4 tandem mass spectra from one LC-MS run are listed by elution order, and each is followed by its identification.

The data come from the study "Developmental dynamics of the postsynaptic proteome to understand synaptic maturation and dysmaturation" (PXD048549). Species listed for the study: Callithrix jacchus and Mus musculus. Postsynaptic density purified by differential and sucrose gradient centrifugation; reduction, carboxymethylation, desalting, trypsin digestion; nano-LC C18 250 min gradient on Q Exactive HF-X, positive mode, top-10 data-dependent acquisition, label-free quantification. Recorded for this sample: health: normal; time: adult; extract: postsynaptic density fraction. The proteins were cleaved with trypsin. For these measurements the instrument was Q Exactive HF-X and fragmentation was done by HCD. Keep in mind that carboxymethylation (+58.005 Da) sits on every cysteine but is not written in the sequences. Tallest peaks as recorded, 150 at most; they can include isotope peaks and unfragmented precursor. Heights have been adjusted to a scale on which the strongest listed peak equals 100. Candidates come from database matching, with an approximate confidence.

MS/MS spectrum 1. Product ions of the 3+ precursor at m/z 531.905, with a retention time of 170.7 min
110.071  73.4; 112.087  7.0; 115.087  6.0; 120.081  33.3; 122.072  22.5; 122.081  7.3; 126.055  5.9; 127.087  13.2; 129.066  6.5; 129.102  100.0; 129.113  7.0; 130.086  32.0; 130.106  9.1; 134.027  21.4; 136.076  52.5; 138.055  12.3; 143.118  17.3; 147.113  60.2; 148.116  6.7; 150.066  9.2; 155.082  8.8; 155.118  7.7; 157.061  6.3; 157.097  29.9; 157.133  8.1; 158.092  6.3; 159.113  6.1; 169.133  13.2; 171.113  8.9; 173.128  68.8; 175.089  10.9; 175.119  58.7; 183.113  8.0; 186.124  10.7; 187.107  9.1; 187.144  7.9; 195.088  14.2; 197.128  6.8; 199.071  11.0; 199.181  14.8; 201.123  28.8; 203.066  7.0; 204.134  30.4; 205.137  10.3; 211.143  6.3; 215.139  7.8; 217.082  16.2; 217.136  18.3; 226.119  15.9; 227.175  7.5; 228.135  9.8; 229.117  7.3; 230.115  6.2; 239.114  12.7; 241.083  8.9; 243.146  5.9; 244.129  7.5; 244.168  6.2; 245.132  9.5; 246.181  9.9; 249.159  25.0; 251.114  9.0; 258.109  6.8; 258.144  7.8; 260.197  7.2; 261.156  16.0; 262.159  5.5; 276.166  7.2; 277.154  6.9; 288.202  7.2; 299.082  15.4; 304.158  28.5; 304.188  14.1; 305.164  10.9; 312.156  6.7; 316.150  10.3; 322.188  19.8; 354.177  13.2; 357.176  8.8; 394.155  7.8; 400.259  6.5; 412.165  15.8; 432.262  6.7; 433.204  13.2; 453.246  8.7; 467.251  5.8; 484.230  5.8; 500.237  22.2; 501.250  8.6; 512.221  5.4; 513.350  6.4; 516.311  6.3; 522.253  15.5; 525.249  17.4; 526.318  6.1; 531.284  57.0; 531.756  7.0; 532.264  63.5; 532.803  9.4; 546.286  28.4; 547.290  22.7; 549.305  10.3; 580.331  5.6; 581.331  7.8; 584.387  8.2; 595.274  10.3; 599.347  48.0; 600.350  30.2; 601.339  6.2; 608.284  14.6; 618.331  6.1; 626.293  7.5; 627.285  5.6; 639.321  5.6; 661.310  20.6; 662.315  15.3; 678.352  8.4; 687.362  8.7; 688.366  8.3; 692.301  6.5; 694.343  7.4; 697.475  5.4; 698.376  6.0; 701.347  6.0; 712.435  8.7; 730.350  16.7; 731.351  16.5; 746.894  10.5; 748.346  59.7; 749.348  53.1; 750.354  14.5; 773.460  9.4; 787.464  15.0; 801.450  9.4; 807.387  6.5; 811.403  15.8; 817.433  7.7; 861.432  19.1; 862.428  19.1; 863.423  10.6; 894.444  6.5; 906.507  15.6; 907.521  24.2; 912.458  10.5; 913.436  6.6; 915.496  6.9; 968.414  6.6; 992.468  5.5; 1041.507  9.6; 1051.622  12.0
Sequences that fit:
  HCLLTCEECKIK (almost certain, 99%)
Order taken from the database: H1-C2, C9-K10
Ions assigned: [(129.10, "y1-H2O"), (110.07, "imm H"), (147.11, "y1"), (130.09, "y1-NH3"), (525.25, "b4"), (412.17, "b3"), (299.08, "b2"), (608.28, "b5-H2O"), (549.31, "y4"), (130.11, "y1-H2O isotope"), (678.35, "y5"), (394.16, "b6++"), (626.29, "b5"), (260.20, "y2"), (148.12, "y1 isotope"), (968.41, "y7"), (807.39, "y6")]

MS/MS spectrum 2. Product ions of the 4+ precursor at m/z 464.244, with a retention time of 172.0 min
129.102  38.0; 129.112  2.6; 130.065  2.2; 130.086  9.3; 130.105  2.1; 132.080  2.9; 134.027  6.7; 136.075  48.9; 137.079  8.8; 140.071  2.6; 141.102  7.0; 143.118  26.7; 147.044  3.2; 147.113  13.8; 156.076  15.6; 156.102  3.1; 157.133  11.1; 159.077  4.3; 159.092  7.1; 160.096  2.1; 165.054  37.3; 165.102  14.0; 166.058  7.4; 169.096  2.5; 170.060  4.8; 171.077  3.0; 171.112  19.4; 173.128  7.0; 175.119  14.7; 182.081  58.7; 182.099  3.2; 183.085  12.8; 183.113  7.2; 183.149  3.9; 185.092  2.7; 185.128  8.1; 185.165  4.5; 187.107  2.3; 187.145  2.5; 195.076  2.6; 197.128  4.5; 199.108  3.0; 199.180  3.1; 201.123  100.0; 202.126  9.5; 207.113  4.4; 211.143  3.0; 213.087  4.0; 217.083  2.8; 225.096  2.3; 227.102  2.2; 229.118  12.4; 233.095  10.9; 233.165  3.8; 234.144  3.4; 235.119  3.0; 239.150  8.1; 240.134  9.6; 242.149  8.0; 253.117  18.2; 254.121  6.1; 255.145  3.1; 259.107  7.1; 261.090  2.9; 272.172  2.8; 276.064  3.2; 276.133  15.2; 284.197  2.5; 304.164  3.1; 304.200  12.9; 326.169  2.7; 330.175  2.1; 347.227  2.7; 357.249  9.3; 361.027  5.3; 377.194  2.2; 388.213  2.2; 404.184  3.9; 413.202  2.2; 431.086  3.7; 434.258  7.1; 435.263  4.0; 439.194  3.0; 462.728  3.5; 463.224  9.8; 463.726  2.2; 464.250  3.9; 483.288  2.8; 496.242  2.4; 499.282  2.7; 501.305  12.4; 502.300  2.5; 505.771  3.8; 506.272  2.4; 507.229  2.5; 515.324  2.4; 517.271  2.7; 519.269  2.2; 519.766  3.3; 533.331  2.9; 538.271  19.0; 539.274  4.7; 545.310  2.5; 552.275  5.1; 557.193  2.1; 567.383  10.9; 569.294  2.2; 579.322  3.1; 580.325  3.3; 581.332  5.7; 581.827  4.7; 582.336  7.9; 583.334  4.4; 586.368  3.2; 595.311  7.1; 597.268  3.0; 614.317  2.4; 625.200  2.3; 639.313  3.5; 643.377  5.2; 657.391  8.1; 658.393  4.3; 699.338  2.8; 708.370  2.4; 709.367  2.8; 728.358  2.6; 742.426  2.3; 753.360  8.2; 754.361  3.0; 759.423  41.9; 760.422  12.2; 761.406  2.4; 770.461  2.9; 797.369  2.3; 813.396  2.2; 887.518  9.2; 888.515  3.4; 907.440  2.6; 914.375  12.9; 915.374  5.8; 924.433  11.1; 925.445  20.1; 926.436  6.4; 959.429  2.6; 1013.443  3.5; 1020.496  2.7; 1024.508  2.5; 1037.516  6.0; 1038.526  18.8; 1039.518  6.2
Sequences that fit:
  KTTGLVGLAVCNTPHER (highly likely, 90%)
Order taken from the database: K1-G4, V6-G7, L8-A9, P14-H15
Ions assigned: [(538.27, "y4"), (175.12, "y1"), (914.38, "y7"), (501.31, "b5"), (753.36, "y6"), (657.39, "b7"), (242.15, "b5-H2O++"), (915.37, "y7 isotope"), (539.27, "y4 isotope"), (658.39, "b7 isotope"), (639.31, "y5"), (1013.44, "y8"), (304.16, "y2"), (754.36, "y6 isotope"), (483.29, "b5-H2O"), (129.11, "imm R"), (507.23, "y8++"), (388.21, "b4")]
Apparently also in the isolation window: DLFQKPEVSTVK/3 at m/z 464.26, with y1 147.11, b2 229.12, y3 347.23, y4 434.26, y5 533.33, y7 759.42, y8 887.52

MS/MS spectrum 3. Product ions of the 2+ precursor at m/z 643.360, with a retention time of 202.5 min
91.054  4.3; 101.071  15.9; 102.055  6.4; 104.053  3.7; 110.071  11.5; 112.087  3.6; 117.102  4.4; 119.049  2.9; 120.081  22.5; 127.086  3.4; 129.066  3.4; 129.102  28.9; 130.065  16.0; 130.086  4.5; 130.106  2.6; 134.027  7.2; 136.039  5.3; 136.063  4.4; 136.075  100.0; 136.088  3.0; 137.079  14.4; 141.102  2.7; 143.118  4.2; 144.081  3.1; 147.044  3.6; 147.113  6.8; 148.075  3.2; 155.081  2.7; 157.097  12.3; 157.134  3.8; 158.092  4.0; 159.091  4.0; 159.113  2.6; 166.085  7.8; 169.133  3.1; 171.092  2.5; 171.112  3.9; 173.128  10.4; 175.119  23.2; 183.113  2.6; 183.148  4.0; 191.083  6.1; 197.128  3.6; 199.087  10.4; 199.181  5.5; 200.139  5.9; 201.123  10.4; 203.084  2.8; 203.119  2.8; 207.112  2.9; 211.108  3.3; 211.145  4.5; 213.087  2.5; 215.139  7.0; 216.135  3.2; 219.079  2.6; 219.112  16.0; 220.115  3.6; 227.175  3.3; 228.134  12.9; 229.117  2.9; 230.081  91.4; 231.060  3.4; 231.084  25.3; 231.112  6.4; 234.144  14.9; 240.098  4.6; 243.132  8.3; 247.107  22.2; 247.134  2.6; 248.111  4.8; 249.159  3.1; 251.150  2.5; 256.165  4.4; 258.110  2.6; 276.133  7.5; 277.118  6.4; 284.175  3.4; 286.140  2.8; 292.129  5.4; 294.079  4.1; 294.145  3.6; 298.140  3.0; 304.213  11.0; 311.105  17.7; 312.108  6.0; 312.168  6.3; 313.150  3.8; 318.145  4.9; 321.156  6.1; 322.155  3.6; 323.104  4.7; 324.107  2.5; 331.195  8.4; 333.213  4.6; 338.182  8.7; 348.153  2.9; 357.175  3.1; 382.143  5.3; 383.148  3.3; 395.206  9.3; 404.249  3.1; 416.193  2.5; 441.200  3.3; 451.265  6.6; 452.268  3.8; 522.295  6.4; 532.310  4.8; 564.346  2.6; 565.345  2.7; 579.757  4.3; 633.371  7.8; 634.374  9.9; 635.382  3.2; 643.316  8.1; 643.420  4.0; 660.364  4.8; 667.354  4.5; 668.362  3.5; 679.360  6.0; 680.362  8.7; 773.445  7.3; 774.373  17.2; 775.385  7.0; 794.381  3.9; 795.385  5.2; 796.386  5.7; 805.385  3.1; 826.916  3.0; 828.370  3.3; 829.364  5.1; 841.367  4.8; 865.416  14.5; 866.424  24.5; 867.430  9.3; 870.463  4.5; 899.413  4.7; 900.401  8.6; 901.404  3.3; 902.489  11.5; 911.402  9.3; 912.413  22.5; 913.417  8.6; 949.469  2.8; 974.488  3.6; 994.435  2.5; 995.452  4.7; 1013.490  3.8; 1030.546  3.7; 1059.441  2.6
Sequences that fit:
  GVVQELQQAVSK (highly likely, 90%)
Order taken from the database: G1-V2
Ions assigned: [(129.10, "a2"), (101.07, "imm Q"), (234.14, "y2"), (157.10, "b2"), (902.49, "y8"), (773.45, "y7"), (147.11, "y1"), (102.06, "imm E"), (532.31, "y5"), (660.36, "y6"), (333.21, "y3"), (130.09, "y1-NH3"), (256.17, "b3"), (1030.55, "y9"), (216.14, "y2-H2O"), (404.25, "y4"), (130.11, "a2 isotope")]

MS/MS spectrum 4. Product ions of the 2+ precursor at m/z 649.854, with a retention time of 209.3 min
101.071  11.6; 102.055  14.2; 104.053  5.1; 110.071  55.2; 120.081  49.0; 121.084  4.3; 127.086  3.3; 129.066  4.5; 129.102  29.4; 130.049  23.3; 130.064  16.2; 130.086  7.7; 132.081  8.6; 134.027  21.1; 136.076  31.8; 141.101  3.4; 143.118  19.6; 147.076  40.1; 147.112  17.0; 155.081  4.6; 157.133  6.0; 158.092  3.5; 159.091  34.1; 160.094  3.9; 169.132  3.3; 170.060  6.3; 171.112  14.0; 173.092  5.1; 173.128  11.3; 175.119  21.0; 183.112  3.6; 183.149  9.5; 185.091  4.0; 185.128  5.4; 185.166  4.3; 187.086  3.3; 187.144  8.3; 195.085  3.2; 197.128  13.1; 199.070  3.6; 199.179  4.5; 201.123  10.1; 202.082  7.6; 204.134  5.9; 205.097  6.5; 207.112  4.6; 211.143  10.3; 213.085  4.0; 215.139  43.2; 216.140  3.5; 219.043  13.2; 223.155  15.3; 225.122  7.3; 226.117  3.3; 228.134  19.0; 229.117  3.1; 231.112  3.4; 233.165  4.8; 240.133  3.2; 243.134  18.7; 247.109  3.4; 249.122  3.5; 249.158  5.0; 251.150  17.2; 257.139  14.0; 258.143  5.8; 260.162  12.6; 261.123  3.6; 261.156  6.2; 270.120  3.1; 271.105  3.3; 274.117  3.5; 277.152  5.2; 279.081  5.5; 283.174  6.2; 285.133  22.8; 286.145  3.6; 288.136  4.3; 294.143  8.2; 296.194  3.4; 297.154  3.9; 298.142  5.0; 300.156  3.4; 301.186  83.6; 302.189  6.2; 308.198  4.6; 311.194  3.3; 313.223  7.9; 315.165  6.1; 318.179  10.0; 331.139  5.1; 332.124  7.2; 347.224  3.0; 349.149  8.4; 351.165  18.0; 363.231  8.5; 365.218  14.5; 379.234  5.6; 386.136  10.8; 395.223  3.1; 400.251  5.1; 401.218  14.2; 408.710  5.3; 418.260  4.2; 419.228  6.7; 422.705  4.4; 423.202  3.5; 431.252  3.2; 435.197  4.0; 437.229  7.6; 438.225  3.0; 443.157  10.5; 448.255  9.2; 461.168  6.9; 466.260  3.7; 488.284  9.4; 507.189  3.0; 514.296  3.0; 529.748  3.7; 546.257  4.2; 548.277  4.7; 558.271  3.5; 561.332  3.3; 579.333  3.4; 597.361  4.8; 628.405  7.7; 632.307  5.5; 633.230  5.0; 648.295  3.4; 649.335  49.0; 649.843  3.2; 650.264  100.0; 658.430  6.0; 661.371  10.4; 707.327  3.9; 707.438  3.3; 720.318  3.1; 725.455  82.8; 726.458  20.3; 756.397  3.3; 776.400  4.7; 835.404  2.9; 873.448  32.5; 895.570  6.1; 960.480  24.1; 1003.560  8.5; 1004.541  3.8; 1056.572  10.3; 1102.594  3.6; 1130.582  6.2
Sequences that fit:
  ELCGLPPIASLK (almost certain, 99%)
Order taken from the database: E1-L2, P7-I8, S10-L11
Ions assigned: [(725.46, "y7"), (215.14, "a2"), (129.10, "y1-H2O"), (726.46, "y7 isotope"), (243.13, "b2"), (147.11, "y1"), (365.22, "internal GLPP"), (102.06, "a1"), (386.14, "b3-H2O"), (443.16, "b4-H2O"), (1056.57, "y10"), (363.23, "y7++"), (130.09, "y1-NH3"), (628.41, "y6"), (225.12, "b2-H2O"), (332.12, "internal LCG"), (461.17, "b4"), (895.57, "y9"), (379.23, "internal PPIA"), (400.25, "y4-H2O"), (308.20, "internal LPP"), (418.26, "y4"), (216.14, "a2 isotope"), (707.44, "y7-H2O"), (347.22, "y3")]